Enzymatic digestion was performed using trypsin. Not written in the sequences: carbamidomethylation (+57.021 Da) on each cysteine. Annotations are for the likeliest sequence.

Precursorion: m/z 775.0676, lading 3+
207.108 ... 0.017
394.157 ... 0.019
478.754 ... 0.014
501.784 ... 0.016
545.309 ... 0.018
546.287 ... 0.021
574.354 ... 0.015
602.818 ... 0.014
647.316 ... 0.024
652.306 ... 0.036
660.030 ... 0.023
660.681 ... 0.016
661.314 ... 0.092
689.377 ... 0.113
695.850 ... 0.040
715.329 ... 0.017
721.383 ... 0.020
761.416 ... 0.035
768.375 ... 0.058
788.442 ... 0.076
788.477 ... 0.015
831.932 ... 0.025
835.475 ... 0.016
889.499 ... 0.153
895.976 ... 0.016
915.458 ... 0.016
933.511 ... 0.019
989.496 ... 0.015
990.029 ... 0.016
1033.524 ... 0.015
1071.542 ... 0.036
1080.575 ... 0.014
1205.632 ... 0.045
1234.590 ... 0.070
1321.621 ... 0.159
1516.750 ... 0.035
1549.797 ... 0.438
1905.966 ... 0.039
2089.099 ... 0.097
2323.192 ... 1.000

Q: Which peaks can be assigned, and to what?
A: 545.309 [y10++], 574.354 [y5], 602.818 [y11++], 652.306 [b13-H2O++], 661.314 [b13++], 689.377 [y6], 695.850 [y13++], 761.416 [b7], 768.375 [b15++], 788.442 [y7], 889.499 [y8], 933.511 [b9], 1080.575 [y21++], 1234.590 [b12], 1321.621 [b13], 2089.099 [y20], 2323.192 [parent]

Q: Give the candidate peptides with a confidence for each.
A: YALADKVTAGEDSITVDGKEIK
Estimated probability: 0.99

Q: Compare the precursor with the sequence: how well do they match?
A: Calculated m/z 775.0724 implies an error of -6.2 ppm.